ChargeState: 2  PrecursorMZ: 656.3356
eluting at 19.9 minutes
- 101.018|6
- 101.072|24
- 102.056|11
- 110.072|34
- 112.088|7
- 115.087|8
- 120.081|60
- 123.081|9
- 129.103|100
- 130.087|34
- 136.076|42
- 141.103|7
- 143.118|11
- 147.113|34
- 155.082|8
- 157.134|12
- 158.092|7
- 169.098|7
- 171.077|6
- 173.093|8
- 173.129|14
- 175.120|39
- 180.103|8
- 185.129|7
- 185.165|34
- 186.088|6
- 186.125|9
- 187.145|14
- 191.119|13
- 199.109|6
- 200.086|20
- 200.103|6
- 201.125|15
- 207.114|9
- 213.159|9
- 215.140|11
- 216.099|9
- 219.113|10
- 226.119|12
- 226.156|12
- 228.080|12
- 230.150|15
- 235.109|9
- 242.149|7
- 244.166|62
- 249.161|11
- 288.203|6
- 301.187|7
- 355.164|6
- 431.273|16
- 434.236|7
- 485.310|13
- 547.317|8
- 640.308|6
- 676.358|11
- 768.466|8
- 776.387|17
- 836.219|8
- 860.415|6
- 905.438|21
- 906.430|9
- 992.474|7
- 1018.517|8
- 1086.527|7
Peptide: IRDIYDELM[Oxidation]K [90%]
Theoretical neutral mass: 1310.6540 Da | Error: +2.0 ppm | Explained intensity: 29% | Backbone bonds with an ion: 4 of 9 | Species: Nitrospira moscoviensis | Neutral mass: 1310.657 Da
What each peak is:
- 101.018|6 none
- 101.072|24 none
- 102.056|11 imm(E)
- 110.072|34 none
- 112.088|7 imm(R-NH3)
- 115.087|8 none
- 120.081|60 none
- 123.081|9 none
- 129.103|100 y1-H2O+
- 130.087|34 y1-NH3+
- 136.076|42 imm(Y)
- 141.103|7 none
- 143.118|11 none
- 147.113|34 y1+
- 155.082|8 none
- 157.134|12 none
- 158.092|7 none
- 169.098|7 none
- 171.077|6 none
- 173.093|8 none
- 173.129|14 none
- 175.120|39 none
- 180.103|8 none
- 185.129|7 none
- 185.165|34 none
- 186.088|6 none
- 186.125|9 none
- 187.145|14 none
- 191.119|13 none
- 199.109|6 none
- 200.086|20 none
- 200.103|6 none
- 201.125|15 none
- 207.114|9 none
- 213.159|9 none
- 215.140|11 none
- 216.099|9 none
- 219.113|10 none
- 226.119|12 none
- 226.156|12 none
- 228.080|12 none
- 230.150|15 y2-CH4SO+
- 235.109|9 none
- 242.149|7 none
- 244.166|62 none
- 249.161|11 none
- 288.203|6 none
- 301.187|7 none
- 355.164|6 none
- 431.273|16 none
- 434.236|7 none
- 485.310|13 none
- 547.317|8 none
- 640.308|6 none
- 676.358|11 none
- 768.466|8 none
- 776.387|17 b6+
- 836.219|8 none
- 860.415|6 none
- 905.438|21 b7+
- 906.430|9 none
- 992.474|7 none
- 1018.517|8 b8+
- 1086.527|7 none

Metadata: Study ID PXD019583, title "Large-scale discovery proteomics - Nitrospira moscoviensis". Organism(s): Nitrospira moscoviensis. Conditions of this sample: strain: M-1; genome: NZ_CP011801.1; material: cells; medium: NOB mineral salts medium with nitrite; setting: membrane bioreactor, steady state; extract: membrane protein fraction (DDM solubilised). Protease: trypsin. Run on Q Exactive.